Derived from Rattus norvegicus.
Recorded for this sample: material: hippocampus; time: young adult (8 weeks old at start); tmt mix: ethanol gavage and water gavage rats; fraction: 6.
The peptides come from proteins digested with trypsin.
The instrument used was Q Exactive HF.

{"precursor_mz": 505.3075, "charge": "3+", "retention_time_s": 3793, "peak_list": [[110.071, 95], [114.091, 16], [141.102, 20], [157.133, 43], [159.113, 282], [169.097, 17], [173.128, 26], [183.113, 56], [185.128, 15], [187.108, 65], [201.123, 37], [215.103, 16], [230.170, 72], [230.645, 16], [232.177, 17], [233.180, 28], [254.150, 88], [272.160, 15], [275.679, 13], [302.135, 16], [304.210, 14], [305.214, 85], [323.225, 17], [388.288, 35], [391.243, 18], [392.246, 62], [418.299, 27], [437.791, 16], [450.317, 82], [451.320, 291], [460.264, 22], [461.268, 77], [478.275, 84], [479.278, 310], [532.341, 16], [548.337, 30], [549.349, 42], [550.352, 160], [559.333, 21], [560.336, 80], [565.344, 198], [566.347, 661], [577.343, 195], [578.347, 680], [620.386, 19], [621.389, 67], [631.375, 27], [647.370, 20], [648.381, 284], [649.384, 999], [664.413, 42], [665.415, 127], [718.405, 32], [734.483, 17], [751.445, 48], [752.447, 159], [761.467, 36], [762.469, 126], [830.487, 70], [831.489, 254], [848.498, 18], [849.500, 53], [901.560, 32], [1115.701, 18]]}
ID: (+304.21)-SSVALSVDK(+304.21), 99%
Modified residues: a TMTpro tag on the N-terminus and a TMTpro tag on K9; Molecular formula: C54[13C]14H118N12[15N]4O21; Precursor error: -0.1 ppm; Share of listed intensity explained: 75%; Protein: Microtubule-associated protein 4 (Map4, Q5M7W5); Location: 872-880; Precursor neutral mass: 1512.901 Da; Residues the ladder does not order: none
Labelled peaks: 451.320 y1, 566.347 y2, 665.415 y3, 752.447 y4, 392.246 b1, 479.278 b2, 578.347 b3, 649.384 b4, 762.469 b5, 849.500 b6, 548.337 y2-H2O, 848.498 y5-NH3, 461.268 b2-H2O, 560.336 b3-H2O, 631.375 b4-H2O, 831.489 b6-H2O, 550.352 a3, 621.389 a4, 157.133 int(AL-CO), 159.113 int(SV-CO), 169.097 int(SV-H2O), 173.128 int(LS-CO), 183.113 int(LS-H2O), 185.128 int(AL), 187.108 int(SV), 201.123 int(LS), 215.103 int(VD), 254.150 int(ALS-H2O), 272.160 int(ALS), 302.135 int(SVD), 305.214 whole tag